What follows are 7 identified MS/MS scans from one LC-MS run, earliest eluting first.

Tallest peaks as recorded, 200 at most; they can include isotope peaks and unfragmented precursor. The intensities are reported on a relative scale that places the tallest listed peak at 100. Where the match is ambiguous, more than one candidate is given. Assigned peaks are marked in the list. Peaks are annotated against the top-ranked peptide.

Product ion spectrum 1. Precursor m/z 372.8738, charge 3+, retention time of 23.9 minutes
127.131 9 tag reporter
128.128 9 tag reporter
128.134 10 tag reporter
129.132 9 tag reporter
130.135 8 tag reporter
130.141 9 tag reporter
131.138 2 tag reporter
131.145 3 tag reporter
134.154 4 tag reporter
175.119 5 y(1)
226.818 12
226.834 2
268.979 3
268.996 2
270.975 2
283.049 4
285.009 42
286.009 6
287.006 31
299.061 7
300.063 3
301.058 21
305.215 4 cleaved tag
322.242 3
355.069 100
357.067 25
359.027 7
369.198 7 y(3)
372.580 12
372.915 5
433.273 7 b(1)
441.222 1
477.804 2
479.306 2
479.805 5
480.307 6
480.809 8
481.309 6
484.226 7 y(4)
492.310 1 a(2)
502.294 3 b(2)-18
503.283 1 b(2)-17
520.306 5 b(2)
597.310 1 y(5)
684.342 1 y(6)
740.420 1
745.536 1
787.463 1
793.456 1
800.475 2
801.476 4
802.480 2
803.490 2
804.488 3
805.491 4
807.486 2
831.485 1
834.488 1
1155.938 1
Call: (+304.21)-QSLDGHR
P(correct): 0.90
Bonds covered: 5 of 6; Precursor neutral mass: 1115.600 Da

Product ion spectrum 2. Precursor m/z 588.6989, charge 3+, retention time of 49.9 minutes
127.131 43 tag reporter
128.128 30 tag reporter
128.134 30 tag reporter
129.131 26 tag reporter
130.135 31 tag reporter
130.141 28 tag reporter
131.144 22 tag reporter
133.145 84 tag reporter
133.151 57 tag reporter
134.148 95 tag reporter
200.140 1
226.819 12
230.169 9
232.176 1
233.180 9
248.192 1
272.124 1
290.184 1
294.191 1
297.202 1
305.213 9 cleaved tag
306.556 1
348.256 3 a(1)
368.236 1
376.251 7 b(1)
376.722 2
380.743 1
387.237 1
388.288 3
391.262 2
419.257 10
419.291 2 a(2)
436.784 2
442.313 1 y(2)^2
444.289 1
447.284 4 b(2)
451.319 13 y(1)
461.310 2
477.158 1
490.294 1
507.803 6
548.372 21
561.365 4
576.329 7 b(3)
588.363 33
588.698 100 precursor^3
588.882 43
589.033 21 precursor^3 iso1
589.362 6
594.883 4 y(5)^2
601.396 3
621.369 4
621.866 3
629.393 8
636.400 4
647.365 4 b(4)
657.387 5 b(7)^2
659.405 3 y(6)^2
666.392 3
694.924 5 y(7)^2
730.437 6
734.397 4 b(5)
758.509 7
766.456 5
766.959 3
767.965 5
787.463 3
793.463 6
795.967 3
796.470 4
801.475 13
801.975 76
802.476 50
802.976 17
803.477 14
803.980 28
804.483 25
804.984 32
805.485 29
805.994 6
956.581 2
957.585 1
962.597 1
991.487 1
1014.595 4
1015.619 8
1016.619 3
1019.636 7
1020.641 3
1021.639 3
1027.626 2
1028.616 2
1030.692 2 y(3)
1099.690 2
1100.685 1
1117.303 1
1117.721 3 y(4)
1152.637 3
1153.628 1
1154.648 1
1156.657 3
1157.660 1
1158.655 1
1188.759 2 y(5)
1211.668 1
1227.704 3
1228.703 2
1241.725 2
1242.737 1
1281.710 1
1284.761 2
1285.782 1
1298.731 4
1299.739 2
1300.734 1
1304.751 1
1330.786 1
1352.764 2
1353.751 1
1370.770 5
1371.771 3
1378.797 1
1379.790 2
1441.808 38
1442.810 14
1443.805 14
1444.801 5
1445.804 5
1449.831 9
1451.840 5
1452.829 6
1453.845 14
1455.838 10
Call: (+304.21)-AAEASFK(+304.21)K(+304.21)
P(correct): 0.90
Bonds covered: 7 of 7; Precursor neutral mass: 1763.075 Da

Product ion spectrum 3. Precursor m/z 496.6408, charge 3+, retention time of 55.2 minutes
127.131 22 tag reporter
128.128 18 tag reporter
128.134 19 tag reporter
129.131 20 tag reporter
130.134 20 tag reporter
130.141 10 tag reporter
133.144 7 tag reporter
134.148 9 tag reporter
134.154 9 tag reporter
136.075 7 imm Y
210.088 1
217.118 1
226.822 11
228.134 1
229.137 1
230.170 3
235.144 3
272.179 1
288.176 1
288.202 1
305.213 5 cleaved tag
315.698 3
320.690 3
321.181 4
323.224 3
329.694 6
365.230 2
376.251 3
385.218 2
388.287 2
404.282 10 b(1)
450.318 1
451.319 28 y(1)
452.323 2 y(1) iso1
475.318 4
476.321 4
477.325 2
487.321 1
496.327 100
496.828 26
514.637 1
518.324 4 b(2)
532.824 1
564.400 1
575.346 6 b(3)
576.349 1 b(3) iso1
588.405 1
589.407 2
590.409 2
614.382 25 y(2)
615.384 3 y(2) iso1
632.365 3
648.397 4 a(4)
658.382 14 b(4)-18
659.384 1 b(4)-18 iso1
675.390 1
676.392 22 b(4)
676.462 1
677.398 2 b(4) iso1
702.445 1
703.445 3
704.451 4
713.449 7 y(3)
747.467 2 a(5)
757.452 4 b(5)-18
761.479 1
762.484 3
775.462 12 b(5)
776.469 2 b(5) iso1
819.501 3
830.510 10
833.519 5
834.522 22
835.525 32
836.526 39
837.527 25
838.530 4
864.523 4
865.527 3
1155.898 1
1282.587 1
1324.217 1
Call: (+304.21)-VNGTVVYK(+304.21)
P(correct): 0.99
Bonds covered: 7 of 7; Precursor neutral mass: 1486.901 Da

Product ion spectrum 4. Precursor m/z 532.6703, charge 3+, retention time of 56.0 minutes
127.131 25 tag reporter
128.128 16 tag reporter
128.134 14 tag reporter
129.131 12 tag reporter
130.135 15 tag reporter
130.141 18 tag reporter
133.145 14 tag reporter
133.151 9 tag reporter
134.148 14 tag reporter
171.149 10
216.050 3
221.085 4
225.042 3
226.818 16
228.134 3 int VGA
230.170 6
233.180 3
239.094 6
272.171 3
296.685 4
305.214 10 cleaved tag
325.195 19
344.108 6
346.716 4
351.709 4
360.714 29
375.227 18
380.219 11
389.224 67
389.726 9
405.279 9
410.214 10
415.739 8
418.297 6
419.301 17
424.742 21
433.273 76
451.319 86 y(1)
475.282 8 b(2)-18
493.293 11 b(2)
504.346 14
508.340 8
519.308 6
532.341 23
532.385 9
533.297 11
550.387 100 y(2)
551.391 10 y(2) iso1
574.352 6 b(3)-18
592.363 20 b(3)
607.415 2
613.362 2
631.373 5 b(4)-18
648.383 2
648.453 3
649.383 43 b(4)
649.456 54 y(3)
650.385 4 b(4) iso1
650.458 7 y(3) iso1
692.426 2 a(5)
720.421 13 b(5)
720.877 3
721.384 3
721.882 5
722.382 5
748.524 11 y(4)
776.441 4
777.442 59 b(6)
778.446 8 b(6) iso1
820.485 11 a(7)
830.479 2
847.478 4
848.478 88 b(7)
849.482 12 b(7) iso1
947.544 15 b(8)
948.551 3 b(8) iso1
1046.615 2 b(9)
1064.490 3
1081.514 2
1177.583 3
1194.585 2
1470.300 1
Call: (+304.21)-STVGAGAVVVK(+304.21)
P(correct): 0.99
Bonds covered: 9 of 10; Precursor neutral mass: 1594.989 Da

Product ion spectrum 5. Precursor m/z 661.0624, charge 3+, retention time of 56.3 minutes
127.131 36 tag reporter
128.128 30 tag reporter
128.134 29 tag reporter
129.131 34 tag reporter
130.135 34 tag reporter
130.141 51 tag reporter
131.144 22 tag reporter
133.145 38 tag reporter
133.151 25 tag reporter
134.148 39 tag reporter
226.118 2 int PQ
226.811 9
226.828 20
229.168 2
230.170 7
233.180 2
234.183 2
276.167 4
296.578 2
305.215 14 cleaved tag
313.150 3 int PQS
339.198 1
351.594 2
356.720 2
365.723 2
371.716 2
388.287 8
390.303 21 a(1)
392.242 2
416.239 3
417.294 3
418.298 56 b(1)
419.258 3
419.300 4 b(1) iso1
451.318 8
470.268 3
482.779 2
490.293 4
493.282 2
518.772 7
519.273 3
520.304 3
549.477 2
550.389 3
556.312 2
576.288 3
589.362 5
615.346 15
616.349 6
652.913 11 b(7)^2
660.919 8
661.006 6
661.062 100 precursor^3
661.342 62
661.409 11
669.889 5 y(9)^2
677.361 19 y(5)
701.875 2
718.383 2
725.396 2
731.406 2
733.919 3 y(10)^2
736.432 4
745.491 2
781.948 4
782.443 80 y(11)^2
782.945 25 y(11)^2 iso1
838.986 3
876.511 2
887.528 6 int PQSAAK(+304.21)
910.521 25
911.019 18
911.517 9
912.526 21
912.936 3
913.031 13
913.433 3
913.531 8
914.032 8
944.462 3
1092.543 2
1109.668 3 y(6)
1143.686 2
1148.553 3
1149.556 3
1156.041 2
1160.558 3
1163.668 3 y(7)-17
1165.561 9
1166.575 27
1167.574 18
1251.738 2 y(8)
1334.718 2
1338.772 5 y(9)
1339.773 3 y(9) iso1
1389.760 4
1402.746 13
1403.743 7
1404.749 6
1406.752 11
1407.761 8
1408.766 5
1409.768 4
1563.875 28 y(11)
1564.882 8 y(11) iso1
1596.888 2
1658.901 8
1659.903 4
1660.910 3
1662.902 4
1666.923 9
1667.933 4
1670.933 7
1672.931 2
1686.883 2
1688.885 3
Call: (+304.21)-IPQSAAK(+304.21)PYIER
P(correct): 0.99
Bonds covered: 6 of 11; Precursor neutral mass: 1980.165 Da

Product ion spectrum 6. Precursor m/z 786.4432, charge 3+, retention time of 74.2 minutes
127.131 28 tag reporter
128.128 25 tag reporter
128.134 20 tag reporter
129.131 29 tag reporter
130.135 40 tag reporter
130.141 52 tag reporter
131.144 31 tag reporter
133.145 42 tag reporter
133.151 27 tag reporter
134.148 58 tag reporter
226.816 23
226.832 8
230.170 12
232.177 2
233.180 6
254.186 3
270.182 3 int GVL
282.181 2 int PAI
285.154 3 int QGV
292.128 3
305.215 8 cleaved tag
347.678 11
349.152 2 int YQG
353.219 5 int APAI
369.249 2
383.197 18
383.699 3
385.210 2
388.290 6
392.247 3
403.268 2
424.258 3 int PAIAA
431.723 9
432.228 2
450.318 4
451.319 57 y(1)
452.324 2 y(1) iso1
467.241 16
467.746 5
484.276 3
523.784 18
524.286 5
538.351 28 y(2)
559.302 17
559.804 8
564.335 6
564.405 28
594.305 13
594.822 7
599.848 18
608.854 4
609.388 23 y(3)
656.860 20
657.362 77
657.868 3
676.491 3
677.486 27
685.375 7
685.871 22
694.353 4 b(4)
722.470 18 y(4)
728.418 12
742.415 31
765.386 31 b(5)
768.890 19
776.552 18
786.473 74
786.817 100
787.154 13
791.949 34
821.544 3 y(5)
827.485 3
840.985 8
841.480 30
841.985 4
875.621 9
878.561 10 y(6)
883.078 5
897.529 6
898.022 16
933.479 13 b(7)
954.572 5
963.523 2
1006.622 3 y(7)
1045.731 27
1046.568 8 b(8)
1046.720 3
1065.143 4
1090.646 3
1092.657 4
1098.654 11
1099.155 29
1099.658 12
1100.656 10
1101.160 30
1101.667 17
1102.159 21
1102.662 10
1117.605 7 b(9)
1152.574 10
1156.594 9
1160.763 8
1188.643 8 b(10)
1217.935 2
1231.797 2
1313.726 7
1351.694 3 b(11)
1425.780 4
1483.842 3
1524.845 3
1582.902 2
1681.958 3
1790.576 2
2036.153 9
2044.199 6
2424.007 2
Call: (+304.21)-AGM(+15.99)NAPAIAAYQGVLASK(+304.21)
P(correct): 0.99
Bonds covered: 13 of 17; Precursor neutral mass: 2356.308 Da

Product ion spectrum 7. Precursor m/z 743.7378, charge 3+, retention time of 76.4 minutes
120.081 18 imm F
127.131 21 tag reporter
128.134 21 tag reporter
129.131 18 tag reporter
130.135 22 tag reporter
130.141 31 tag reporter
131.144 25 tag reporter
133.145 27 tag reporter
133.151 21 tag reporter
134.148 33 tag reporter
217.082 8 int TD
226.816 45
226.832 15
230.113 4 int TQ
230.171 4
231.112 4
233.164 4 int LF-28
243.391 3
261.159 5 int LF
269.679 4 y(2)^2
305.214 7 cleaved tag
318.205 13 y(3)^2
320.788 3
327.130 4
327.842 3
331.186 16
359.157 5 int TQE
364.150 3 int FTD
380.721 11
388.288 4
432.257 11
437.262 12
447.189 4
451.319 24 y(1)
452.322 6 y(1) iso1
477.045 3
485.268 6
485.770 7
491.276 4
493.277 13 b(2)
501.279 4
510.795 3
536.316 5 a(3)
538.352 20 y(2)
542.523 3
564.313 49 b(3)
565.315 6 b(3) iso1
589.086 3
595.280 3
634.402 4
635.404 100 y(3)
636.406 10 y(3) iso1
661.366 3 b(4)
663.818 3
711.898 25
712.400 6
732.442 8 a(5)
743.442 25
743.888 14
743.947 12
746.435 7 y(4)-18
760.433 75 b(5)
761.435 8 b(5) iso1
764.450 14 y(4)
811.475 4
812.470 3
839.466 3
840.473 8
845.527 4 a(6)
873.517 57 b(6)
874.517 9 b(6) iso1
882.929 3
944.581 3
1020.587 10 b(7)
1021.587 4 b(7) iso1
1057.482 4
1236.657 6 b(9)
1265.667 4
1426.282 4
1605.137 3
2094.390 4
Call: (+304.21)-GMAPVLFTDTQEPSK(+304.21)
P(correct): 0.99
Bonds covered: 11 of 14; Precursor neutral mass: 2228.192 Da

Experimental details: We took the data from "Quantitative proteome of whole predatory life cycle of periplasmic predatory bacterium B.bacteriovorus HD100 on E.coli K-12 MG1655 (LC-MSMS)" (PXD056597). Species: Bdellovibrio bacteriovorus HD100. Conditions of this sample: strain: HD100 and K-12 MG1655; material: cell pellet; genotype: wild type; medium: Ca/HEPES buffer. Digested with trypsin. Data acquired on Orbitrap Fusion Lumos.